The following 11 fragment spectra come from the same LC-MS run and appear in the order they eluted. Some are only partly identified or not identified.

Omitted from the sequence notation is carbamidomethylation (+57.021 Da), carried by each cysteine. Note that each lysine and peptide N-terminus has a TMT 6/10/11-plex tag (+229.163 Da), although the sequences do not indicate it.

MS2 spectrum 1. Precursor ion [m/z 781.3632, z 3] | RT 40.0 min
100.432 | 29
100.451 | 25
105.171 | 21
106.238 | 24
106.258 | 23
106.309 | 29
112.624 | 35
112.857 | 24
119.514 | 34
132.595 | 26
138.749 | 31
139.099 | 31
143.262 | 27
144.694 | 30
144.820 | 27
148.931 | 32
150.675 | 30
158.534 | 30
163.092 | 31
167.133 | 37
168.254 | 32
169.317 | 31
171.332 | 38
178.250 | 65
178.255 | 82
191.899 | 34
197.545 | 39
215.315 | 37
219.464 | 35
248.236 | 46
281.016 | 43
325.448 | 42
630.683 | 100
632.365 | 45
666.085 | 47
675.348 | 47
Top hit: not identified

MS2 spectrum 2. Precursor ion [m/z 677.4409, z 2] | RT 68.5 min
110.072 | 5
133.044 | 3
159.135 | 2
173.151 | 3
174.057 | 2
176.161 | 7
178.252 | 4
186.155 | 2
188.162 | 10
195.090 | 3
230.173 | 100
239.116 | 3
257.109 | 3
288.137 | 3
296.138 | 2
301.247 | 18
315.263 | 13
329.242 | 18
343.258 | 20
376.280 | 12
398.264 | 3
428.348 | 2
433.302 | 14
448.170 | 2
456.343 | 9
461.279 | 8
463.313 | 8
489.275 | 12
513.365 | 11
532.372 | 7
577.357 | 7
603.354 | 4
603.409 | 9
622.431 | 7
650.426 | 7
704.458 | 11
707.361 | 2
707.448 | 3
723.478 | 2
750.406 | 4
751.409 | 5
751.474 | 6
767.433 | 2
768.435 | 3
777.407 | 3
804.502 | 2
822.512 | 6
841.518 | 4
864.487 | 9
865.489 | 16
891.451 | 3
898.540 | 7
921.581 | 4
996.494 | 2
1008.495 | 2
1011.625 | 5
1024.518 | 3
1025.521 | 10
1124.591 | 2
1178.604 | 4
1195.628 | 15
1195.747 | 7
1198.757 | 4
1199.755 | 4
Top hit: IHLTQVGK
Probability: 35%
Other candidates: ILHTQVGK (confidence 15%)
Two adjacent residues could be the other way round.
Peak assignments, taking the likeliest candidate:
230.173 → whole tag
343.258 → b1+
433.302 → y2+
315.263 → a1+
376.280 → y1+
532.372 → y3+
822.512 → b5+
1011.625 → y7+
110.072 → imm. H
921.581 → b6+
804.502 → b5-H2O+

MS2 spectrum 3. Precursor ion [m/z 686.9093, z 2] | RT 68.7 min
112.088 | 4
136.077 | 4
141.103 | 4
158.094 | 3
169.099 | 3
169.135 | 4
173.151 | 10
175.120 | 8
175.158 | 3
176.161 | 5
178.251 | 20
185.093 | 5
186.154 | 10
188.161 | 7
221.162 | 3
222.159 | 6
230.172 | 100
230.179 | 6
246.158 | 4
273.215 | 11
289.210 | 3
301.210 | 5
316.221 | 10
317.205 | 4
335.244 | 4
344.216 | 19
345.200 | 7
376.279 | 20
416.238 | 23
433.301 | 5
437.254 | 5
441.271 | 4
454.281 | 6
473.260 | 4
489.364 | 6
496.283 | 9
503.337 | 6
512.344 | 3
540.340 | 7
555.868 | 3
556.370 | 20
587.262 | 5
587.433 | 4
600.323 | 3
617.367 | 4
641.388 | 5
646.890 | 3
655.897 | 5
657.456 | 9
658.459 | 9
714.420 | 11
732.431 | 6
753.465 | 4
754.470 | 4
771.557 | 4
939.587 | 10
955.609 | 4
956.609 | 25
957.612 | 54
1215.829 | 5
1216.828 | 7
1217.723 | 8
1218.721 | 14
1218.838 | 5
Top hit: none found

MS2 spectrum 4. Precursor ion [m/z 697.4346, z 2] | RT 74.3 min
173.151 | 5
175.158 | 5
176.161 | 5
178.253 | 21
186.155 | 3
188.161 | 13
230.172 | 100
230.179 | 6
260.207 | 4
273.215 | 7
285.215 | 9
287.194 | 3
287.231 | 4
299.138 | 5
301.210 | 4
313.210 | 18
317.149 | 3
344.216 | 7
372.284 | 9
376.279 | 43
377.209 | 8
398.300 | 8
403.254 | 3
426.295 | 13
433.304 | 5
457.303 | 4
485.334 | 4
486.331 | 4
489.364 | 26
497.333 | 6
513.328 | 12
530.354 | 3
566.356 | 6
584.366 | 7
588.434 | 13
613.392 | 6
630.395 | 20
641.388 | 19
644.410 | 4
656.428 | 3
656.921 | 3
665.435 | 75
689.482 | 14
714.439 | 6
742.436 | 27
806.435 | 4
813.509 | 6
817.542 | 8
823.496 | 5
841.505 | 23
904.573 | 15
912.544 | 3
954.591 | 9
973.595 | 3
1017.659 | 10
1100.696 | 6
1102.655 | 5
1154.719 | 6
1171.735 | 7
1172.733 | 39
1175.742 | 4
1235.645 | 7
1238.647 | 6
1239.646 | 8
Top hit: M[+15.9949]LSQTVIK
Probability: 98%
Other candidates: none
Peak assignments:
230.172 → whole tag
665.435 → p-CH4SO++
376.279 → y1+
742.436 → b5-CH4SO+
489.364 → y2+
841.505 → b6-CH4SO+
641.388 → b4-CH4SO+
904.573 → y6+
689.482 → y4+
426.295 → b2-CH4SO+
588.434 → y3+
513.328 → b3-CH4SO+
1017.659 → y7+
954.591 → b7-CH4SO+
377.209 → b1+
817.542 → y5+
806.435 → b5+

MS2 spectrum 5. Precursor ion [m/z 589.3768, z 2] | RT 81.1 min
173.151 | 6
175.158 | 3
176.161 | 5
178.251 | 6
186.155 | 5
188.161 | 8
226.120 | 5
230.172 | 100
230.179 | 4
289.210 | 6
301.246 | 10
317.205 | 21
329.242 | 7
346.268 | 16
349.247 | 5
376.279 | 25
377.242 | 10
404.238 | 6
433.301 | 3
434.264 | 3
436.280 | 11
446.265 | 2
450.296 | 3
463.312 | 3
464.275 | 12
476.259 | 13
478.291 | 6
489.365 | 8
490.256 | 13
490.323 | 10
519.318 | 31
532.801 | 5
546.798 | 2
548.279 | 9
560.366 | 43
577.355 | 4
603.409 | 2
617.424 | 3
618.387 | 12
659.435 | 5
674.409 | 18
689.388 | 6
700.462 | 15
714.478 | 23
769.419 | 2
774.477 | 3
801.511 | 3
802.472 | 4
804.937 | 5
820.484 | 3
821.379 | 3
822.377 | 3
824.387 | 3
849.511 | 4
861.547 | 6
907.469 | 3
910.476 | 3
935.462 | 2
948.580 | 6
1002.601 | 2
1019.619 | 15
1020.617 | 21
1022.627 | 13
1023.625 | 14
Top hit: FTPLGGK
Probability: 90%
Other candidates: none
Peak assignments:
230.172 → whole tag
376.279 → y1+
700.462 → y5+
490.323 → y3+
377.242 → b1+
478.291 → b2+
349.247 → a1+
802.472 → b6+
801.511 → y6+
774.477 → a6+
450.296 → a2+
433.301 → y2+
603.409 → y4+

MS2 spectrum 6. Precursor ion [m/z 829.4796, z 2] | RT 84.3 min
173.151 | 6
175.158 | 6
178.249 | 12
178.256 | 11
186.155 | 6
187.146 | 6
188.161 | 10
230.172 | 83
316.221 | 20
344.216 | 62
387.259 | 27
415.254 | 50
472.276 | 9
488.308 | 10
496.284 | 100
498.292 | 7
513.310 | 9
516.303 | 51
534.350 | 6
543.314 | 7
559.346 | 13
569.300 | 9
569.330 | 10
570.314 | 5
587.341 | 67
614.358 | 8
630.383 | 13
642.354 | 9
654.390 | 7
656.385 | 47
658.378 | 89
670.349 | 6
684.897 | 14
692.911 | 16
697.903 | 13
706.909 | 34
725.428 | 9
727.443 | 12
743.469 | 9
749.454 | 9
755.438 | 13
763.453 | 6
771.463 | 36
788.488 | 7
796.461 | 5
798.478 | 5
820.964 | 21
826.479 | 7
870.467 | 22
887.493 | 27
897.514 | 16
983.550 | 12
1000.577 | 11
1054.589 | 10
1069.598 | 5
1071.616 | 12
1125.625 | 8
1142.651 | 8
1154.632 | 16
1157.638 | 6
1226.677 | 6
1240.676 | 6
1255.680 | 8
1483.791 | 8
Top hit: no confident match

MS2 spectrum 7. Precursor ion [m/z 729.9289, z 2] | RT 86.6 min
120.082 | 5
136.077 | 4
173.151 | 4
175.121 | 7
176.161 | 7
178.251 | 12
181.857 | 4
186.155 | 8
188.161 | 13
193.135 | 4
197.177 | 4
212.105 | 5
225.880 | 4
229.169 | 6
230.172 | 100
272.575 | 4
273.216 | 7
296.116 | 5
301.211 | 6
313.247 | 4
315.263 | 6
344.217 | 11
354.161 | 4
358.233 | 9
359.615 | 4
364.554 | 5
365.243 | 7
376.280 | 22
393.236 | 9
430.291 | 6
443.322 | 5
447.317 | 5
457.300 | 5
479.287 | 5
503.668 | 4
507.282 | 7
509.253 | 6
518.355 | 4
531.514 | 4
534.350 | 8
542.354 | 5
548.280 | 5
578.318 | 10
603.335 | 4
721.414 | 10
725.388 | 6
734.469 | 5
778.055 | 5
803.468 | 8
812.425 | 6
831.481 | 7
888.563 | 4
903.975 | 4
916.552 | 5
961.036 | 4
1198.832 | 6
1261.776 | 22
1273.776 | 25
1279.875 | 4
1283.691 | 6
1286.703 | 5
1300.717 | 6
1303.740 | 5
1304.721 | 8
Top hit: NYAFSLGTK
Probability: 80%
Other candidates: none
Peak assignments:
230.172 → whole tag
376.280 → y1+
344.217 → b1+
578.318 → b3+
721.414 → p-NH3++
534.350 → y3+
507.282 → b2+
725.388 → b4+
812.425 → b5+
734.469 → y5+
120.082 → imm. F
479.287 → a2+
136.077 → imm. Y

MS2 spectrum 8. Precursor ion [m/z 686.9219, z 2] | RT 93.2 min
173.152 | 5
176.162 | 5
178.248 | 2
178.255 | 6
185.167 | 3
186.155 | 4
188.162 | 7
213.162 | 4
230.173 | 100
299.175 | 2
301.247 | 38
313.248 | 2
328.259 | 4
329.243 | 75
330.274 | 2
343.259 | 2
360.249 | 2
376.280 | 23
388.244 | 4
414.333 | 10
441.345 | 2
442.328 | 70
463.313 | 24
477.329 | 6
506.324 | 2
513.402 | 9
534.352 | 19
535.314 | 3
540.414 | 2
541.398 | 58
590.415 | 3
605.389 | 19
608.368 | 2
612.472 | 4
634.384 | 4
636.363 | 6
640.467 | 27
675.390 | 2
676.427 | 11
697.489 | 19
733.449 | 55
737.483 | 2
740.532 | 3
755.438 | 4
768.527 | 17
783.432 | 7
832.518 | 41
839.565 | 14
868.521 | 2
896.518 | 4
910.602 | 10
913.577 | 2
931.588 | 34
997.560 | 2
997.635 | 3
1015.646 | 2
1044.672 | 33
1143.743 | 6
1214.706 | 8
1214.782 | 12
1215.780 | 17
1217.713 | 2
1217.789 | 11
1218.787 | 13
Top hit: no peptide assigned

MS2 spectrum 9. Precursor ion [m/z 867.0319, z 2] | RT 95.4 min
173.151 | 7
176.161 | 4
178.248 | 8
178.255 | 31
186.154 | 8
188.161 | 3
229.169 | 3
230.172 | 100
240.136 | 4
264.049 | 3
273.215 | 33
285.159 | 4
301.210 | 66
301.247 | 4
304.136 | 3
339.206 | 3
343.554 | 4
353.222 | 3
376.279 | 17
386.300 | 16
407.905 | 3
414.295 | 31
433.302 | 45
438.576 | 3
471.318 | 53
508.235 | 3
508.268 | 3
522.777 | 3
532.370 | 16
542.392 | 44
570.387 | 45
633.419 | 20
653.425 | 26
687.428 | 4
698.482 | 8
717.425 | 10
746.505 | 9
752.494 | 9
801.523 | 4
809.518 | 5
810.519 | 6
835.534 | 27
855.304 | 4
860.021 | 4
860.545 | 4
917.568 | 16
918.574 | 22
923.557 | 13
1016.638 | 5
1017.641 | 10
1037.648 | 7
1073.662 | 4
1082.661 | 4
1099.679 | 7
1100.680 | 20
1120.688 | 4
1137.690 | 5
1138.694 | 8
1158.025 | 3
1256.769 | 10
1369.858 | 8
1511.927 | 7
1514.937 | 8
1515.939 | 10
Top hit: unknown

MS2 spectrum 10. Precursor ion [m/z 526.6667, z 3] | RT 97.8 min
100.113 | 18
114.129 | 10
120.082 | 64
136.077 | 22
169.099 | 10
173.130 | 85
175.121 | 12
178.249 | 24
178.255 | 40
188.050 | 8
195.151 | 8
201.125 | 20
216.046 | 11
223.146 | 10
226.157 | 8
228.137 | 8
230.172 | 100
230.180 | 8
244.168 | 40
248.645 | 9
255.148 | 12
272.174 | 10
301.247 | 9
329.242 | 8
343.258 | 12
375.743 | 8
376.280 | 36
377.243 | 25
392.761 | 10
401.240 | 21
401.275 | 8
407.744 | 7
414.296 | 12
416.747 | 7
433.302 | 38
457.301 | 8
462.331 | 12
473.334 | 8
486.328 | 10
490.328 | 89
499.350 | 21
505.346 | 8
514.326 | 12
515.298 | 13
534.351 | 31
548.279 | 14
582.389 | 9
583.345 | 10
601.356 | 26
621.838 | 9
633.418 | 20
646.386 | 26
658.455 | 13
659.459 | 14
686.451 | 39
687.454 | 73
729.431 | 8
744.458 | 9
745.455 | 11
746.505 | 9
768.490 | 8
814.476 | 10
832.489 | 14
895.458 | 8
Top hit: VLGM[+15.9949]VSLVTGK
Probability: 99%
Other candidates: none
Peak assignments:
230.172 → whole tag
433.302 → y2+
376.280 → y1+
534.351 → y3+
646.386 → b4+
499.350 → b3+
633.418 → y4+
832.489 → b6+
745.455 → b5+
814.476 → b6-H2O+
746.505 → y5+
301.247 → a1+
582.389 → b4-CH4SO+
768.490 → b6-CH4SO+
329.242 → b1+

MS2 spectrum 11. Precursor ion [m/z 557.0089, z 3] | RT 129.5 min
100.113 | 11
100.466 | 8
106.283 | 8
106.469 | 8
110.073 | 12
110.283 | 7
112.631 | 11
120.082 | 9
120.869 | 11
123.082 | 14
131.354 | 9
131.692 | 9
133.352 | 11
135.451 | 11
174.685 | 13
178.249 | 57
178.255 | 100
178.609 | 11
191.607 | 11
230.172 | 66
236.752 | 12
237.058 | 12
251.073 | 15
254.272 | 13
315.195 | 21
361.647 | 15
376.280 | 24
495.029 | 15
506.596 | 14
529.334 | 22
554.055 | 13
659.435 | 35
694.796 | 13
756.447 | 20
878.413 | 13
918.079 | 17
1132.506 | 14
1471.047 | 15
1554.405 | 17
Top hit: none found

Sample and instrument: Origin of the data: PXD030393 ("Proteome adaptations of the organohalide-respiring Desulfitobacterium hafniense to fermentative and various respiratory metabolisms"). The biological material was derived from Desulfitobacterium hafniense DCB-2. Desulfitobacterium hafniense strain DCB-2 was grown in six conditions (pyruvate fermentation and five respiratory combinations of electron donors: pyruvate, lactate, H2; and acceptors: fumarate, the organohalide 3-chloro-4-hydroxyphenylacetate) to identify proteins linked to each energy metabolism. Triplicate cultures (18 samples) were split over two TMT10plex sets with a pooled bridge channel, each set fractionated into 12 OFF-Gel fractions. The sample: strain: DCB-2; material: cells; extract: OFF-Gel peptide fraction; fraction: 12. Protein digestion was performed with trypsin. How were the spectra acquired? On Orbitrap Fusion Lumos, using HCD.